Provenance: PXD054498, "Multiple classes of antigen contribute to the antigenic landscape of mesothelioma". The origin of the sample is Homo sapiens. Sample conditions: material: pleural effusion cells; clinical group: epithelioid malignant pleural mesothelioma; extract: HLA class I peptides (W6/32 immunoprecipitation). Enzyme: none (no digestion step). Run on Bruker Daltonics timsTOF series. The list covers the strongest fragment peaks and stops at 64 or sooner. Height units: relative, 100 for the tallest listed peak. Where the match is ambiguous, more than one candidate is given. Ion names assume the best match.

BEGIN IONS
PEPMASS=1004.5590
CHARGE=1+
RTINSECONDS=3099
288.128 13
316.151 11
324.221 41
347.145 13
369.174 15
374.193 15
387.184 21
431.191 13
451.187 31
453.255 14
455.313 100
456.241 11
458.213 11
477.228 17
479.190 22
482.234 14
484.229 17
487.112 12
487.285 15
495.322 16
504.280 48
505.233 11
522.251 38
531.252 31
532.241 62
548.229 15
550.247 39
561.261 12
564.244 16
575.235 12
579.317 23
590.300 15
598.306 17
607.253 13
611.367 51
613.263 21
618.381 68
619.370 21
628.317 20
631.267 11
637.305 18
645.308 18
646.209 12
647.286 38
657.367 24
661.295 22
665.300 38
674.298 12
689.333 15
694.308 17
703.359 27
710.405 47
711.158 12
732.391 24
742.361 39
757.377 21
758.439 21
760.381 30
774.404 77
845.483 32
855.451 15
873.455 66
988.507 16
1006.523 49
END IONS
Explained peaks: 455.31 -> y4, 618.38 -> y5 +Y, 387.18 -> b4, 550.25 -> b5 +Y, 760.38 -> b7 +PL, 873.46 -> b8 +I, 369.17 -> b4-H2O, 532.24 -> b5-H2O, 742.36 -> b7-H2O, 855.45 -> b8-H2O, 522.25 -> a5, 732.39 -> a7, 324.22 -> internal-PLI, 487.29 -> internal-YPLI
Proposed sequence: VASEYPLIL
P(correct): 0.99
Lower-ranked matches: none found
Mods: none
Chemical formula: C48H77N9O14
Theoretical neutral mass: 1003.5590 Da
Precursor error: -7.2 ppm
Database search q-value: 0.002
Source protein: Inactive phospholipase C-like protein 1 (PLCL1, Q15111)
Position in protein: 481-489
Neutral mass: 1003.552 Da
Order taken from the database: V1-E4, P6-L7